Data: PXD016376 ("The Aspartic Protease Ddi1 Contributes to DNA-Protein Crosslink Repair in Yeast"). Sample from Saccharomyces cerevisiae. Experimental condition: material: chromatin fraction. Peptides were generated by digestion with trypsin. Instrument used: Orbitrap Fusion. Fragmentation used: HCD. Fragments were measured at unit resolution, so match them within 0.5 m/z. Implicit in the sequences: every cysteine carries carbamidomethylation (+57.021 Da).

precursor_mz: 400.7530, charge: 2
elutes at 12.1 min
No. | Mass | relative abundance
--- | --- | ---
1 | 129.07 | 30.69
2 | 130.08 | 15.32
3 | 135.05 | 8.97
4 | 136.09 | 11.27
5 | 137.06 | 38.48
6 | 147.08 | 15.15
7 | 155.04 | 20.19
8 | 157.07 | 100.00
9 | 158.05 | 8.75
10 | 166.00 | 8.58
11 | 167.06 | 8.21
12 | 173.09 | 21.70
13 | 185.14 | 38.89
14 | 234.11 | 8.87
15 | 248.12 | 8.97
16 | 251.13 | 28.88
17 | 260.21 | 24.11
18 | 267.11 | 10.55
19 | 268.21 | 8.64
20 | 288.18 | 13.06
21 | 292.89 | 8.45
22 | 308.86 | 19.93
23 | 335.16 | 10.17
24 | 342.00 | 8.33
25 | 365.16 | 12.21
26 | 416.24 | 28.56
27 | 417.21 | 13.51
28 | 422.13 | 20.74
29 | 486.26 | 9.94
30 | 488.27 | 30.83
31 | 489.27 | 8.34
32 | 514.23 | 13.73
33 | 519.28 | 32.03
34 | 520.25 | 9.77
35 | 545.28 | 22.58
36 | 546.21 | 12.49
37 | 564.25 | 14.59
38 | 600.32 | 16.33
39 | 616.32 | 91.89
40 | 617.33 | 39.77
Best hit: ALAELRK
How sure: 99%
Could also be: none
Molecular formula: C35H65N11O10; Monoisotopic mass: 799.4916 Da; Error: -0.2 ppm; Matched intensity: 47%; Source protein: SEC14 cytosolic factor (SEC14, P24280); Location: 36-42; Neutral mass: 799.491 Da; Stretches of unproven order: L5-R6
Peak annotations: y_1-H2O = 129.07, y_1 = 147.08, a_2 = 157.07, b_2 = 185.14, y_5²⁺ = 308.86, y_6²⁺ = 365.16, y_3 = 416.24, y_4 = 545.28, y_5 = 616.32, y_5 isotope = 617.33